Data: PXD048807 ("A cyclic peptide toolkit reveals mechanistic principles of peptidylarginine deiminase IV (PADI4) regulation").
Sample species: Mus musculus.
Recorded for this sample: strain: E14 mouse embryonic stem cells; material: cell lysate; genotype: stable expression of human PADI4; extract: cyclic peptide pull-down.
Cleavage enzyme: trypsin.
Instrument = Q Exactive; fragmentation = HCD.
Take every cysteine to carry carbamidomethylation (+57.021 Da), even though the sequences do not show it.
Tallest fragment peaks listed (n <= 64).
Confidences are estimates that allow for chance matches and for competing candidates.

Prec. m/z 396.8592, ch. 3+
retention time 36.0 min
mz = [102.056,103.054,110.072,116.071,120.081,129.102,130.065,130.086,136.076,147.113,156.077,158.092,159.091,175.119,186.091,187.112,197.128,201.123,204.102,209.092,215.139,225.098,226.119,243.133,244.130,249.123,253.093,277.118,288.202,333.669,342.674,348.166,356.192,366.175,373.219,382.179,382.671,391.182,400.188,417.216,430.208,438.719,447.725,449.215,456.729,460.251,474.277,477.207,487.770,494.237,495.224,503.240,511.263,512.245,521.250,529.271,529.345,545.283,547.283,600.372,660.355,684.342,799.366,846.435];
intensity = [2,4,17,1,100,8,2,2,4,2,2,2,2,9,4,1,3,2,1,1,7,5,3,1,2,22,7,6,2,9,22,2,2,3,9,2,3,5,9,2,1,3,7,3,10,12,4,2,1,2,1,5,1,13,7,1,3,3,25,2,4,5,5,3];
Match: FELDHSSPTR
Reliability: 99%
Chemical formula: C51H77N15O18
Precursor error: -1.1 ppm
Intensity explained: 78%
Backbone bonds with an ion: 8 of 9
From protein: E3 ubiquitin-protein ligase UHRF1 (Uhrf1, Q8VDF2)
Taxon: Mus musculus
Order not shown by the fragments: P8-T9
Peak assignments: 102.056 immonium E | 110.072 immonium H | 120.081 immonium F | 158.092 y1-NH3 | 175.119 y1 | 187.112 y3 2+ | 215.139 internal-EL-CO | 225.098 internal-HS | 243.133 internal-EL | 249.123 a2 | 253.093 internal-DH | 277.118 b2 | 333.669 y6-H2O 2+ | 342.674 y6 2+ | 356.192 y3-NH3 | 366.175 internal-LDH | 373.219 y3 | 391.182 p-NH3 3+ | 400.188 y7 2+ | 447.725 y8-H2O 2+ | 456.729 y8 2+ | 460.251 y4 | 512.245 y9-H2O 2+ | 521.250 y9 2+ | 529.271 y5-H2O | 547.283 y5 | 684.342 y6 | 799.366 y7